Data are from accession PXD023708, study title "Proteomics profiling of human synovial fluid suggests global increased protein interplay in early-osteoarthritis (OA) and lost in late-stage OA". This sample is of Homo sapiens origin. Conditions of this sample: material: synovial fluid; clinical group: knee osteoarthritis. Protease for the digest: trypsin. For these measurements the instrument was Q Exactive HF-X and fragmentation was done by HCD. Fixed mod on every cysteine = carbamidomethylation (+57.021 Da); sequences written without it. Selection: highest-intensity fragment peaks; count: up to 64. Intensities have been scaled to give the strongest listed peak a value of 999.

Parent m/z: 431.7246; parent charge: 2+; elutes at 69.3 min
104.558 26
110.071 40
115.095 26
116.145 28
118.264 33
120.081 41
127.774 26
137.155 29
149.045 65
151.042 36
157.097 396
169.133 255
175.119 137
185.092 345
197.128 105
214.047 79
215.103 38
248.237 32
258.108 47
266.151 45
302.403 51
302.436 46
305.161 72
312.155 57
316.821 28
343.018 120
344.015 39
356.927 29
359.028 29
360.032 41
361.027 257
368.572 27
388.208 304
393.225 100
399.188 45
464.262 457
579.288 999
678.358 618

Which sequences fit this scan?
{"SPVDAAFR": "near certain, 99%"}

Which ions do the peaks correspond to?
579.288 is y5; 678.358 is y6; 464.262 is y4; 157.097 is a2; 185.092 is b2; 388.208 is y7^2+; 169.133 is internal PV-CO; 175.119 is y1; 197.128 is internal PV; 393.225 is y3; 305.161 is y2-NH3; 312.155 is internal PVD; 258.108 is internal DAA; 266.151 is b3-H2O; 399.188 is b4; 120.081 is immonium F; 215.103 is internal VD

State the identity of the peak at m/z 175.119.
The ion y1 gives the peak at m/z 175.119; it corresponds to the last residue (R), charge 1+.

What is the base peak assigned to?
The annotation at m/z 579.288 is y5, which stands for the last 5 residues (DAAFR), charge 1+.

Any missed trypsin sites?
Missed cleavages: none.

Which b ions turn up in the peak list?
b2 and b4.